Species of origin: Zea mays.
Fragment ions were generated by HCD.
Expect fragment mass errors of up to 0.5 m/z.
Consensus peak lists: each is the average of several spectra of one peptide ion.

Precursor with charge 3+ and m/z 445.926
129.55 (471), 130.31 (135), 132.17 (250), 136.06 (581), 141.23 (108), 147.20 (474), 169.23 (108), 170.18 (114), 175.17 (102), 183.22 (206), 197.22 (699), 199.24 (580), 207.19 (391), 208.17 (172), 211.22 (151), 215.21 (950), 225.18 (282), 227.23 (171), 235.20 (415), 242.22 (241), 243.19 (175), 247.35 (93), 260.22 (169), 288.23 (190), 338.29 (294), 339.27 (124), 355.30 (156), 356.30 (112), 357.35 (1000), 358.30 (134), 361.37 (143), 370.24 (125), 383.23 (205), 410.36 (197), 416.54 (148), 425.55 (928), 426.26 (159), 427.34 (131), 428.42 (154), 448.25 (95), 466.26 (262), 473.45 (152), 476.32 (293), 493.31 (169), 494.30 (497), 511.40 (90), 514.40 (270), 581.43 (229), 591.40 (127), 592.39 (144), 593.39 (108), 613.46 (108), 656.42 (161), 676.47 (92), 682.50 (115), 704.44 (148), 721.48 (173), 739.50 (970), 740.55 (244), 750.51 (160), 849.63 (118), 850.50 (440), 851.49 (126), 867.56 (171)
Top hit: EILLQGTSHPLK (confidence 99%)
Theoretical neutral mass: 1334.7558 Da
Share of listed intensity explained: 35%
Ion assignments: 147.20 is y1, 260.22 is y2, 357.35 is y3, 494.30 is y4, 581.43 is y5, 682.50 is y6, 739.50 is y7, 370.24 is y7++, 867.56 is y8, 242.22 is y2-H2O, 225.18 is b2-H2O, 338.29 is b3-H2O, 215.21 is a2, 358.30 is y3 iso1, 740.55 is y7 iso1